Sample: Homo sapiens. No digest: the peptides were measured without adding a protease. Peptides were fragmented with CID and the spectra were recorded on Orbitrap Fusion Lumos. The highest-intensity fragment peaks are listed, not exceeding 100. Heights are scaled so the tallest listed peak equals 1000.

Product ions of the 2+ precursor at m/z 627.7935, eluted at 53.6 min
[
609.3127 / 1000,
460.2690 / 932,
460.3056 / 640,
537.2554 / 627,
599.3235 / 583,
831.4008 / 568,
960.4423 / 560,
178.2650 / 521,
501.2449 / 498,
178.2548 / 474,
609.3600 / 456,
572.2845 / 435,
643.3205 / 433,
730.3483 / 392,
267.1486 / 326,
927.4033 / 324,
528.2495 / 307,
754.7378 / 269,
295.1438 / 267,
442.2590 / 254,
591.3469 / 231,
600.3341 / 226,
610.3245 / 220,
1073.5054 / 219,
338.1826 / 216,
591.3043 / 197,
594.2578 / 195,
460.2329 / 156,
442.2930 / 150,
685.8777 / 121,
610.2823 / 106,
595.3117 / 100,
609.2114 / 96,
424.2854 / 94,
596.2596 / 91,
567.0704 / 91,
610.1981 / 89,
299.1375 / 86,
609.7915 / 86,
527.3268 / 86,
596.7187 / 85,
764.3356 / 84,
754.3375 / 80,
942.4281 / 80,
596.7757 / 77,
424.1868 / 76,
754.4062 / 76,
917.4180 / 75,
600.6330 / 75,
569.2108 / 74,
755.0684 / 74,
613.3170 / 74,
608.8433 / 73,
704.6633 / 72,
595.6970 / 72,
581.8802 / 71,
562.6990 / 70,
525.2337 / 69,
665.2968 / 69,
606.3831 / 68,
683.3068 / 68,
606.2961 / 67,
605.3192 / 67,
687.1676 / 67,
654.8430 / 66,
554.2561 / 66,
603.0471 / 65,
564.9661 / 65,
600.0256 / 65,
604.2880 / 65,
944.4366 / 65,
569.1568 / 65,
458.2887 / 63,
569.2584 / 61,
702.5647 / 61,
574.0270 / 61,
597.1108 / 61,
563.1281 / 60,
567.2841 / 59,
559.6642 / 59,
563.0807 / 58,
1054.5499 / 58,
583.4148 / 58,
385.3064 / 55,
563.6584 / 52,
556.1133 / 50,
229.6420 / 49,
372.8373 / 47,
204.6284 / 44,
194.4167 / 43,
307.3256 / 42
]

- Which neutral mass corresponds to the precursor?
  First m/z − 1.00728, then × 2: 1253.572 Da.

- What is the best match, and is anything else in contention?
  {"FFETSAAYRY": "99%"}

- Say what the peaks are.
  y2 = 338.18; y3 = 501.24; y4 = 572.28; y5 = 643.32; y6 = 730.35; y7 = 831.40; y8 = 960.44; y9²⁺ = 554.26; b2 = 295.14; b3 = 424.19; b4 = 525.23; b6 = 683.31; b7 = 754.34; b9 = 1073.51; b9²⁺ = 537.26; y8-H2O = 942.43; b5-H2O = 594.26; b6-H2O = 665.30; b9-H2O²⁺ = 528.25; a2 = 267.15

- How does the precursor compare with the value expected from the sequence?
  Error in ppm: +0.6 (calculated m/z 627.7931).

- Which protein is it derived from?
  GTP-binding protein Rit1 (RIT1, Q92963), residues 160 to 169.

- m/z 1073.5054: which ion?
  The m/z 1073.5054 peak is b9, meaning the first 9 residues (FFETSAAYR), charge 1+.

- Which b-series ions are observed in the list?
  b2, b3, b4, b6, b7 and b9.